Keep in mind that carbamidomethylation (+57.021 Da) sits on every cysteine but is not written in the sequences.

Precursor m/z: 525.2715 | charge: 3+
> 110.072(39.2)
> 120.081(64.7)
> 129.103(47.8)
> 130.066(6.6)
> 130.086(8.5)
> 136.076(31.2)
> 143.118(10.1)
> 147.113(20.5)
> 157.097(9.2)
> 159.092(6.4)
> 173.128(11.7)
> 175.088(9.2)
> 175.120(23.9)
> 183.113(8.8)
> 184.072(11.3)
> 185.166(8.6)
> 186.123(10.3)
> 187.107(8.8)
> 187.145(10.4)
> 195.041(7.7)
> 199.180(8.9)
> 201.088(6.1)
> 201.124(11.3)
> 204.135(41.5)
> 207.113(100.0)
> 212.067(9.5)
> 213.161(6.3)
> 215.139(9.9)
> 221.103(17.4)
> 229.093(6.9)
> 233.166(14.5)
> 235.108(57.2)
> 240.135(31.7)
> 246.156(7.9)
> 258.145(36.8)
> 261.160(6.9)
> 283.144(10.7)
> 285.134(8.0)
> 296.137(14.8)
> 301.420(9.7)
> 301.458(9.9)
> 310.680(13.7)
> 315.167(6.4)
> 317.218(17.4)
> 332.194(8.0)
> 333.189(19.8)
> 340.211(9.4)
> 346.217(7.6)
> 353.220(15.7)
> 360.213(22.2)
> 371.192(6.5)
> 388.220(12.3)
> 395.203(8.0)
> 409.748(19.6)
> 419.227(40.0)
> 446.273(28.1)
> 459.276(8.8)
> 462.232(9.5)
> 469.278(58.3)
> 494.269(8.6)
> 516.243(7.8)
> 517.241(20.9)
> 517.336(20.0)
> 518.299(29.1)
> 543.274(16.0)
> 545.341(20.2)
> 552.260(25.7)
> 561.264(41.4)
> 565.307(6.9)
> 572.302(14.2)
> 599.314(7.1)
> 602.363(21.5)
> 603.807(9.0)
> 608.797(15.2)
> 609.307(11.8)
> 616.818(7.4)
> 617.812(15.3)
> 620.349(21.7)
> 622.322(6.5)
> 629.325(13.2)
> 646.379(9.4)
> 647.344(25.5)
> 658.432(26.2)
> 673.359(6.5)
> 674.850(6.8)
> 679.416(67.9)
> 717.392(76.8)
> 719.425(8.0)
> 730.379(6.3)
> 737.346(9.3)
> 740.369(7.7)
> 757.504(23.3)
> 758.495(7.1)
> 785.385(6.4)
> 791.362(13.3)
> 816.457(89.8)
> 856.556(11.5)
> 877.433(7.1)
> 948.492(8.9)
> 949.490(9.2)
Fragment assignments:
ion	m/z
imm(F)	120.081
y1-18	129.103
y2	204.135
imm(H)	110.072
y1	147.113
y5	517.336
y3	317.218
y2-18	186.123
b2-17	212.067
y6	646.379
y10 iso1	949.490
y10	948.492
y2-17	187.107
y1-17	130.086
y12^2	616.818
b2	229.093
y13^2	673.359
y14^2	730.379
Assignment: NNIFHGSSAESILGK (secure)
Modified residues: none
Elemental formula: C68H108N20O23
Intensity explained: 18%
From protein: Microsomal triglyceride transfer protein large subunit (mttp, A0A0R4IVV0)
Observed mass: 1572.793 Da

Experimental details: The sample analysed here came from Danio rerio. Digestion of the proteins employed trypsin. Measured on Q Exactive HF (HCD).